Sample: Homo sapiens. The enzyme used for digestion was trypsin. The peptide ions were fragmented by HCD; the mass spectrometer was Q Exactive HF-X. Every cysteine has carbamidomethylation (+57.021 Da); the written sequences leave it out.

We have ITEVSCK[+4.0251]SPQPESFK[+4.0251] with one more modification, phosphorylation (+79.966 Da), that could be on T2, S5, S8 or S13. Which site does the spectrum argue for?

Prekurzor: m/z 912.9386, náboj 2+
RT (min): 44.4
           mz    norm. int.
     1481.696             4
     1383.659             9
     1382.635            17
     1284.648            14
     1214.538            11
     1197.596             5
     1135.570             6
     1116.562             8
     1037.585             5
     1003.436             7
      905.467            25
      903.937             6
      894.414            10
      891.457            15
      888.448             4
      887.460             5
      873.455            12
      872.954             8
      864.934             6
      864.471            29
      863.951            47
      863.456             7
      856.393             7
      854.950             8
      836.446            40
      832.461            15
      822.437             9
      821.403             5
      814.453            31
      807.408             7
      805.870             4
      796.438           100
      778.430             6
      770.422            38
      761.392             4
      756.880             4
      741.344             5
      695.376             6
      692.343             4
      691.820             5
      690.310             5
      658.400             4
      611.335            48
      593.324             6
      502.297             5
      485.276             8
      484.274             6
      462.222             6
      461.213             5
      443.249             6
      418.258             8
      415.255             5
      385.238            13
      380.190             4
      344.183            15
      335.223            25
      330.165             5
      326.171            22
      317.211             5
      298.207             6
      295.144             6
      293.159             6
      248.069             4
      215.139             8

S8, not S5, is consistent with b7 at 822.437, y8 at 1003.436 and y9 at 1135.570. A modification at S8 accounts for y3 at 385.238, y5 at 611.335 and y7 at 836.446, whereas one at S13 does not. S8, not T2, is consistent with b3 at 344.183, b7 at 822.437 and y11 at 1382.635. The modified site is S8, giving ITEVSCK[+4.0251]S[+79.9663]PQPESFK[+4.0251].

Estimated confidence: 99%
Fragment assignments: 215.14 is b2; 248.07 is internal SC; 293.16 is internal CK[+4.0251]; 298.21 is y2; 326.17 is b3-H2O; 330.17 is internal TEV; 344.18 is b3; 380.19 is internal SCK[+4.0251]; 385.24 is y3; 415.26 is a4; 443.25 is b4; 593.32 is y5-H2O; 611.34 is y5; 690.31 is b6; 691.82 is y11^2+; 741.34 is y12^2+; 756.88 is y13-H3PO4^2+; 805.87 is y13^2+; 807.41 is y14-H3PO4^2+; 822.44 is b7; 836.45 is y7; 856.39 is y14^2+; 863.95 is precursor-H3PO4^2+; 891.46 is b8-H3PO4; 903.94 is precursor-H2O^2+; 905.47 is y8-H3PO4; 1003.44 is y8; 1037.59 is y9-H3PO4; 1116.56 is b10-H3PO4; 1135.57 is y9; 1197.60 is y10-H3PO4; 1214.54 is b10; 1284.65 is y11-H3PO4; 1382.64 is y11; 1481.70 is y12